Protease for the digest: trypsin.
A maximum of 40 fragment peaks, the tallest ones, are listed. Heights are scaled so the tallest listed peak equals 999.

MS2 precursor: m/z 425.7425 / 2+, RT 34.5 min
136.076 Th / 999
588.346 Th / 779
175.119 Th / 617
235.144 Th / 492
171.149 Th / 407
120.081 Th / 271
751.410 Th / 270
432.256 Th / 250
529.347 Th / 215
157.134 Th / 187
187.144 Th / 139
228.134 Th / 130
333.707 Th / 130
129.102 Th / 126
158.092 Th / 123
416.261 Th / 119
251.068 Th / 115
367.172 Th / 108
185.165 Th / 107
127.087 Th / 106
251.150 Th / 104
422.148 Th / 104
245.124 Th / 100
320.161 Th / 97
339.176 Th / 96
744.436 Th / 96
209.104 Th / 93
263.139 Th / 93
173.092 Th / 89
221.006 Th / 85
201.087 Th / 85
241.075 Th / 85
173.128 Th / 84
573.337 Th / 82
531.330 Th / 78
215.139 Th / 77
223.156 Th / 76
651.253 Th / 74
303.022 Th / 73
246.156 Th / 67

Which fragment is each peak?
136.076  immonium Y
588.346  y6
175.119  y1
235.144  a2
751.410  y7
432.256  y4
228.134  internal-GVA
158.092  y1-NH3
320.161  b3
263.139  b2
531.330  y5

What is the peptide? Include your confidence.
  VYGVAVSR [99%]

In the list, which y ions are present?
y1, y4, y5, y6 and y7.

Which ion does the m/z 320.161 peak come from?
The annotation at m/z 320.161 is b3, which stands for the first 3 residues (VYG), charge 1+.